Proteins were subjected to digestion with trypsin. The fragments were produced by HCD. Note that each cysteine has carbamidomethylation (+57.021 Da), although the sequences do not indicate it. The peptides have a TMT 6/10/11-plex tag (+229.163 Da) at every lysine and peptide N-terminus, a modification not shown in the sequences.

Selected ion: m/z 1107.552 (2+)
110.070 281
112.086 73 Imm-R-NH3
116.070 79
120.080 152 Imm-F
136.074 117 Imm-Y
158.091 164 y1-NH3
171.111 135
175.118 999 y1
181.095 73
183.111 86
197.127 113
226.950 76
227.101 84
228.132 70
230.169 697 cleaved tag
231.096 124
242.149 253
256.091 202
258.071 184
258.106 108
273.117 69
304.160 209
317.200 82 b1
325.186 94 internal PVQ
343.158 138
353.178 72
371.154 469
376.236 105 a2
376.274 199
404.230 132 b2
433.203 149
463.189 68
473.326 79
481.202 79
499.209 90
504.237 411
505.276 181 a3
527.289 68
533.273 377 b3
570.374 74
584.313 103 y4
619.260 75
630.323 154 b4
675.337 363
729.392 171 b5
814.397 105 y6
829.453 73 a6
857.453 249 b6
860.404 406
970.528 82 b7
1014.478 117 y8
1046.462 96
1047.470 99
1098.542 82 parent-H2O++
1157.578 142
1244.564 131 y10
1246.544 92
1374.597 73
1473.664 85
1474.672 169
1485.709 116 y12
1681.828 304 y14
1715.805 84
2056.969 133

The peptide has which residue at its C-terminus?
That is arginine (R).

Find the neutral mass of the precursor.
Take the m/z, subtract 1.00728, multiply what remains by 2, and you get 2213.089 Da.

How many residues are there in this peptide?
Residue count: 17.

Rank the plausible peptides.
SSEPVQLTEAETEYFVR
Confidence in the match: confident, 99%

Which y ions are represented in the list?
y1, y4, y6, y8, y10, y12 and y14.

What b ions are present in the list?
b1, b2, b3, b4, b5, b6 and b7.

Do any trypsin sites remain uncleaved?
There are none.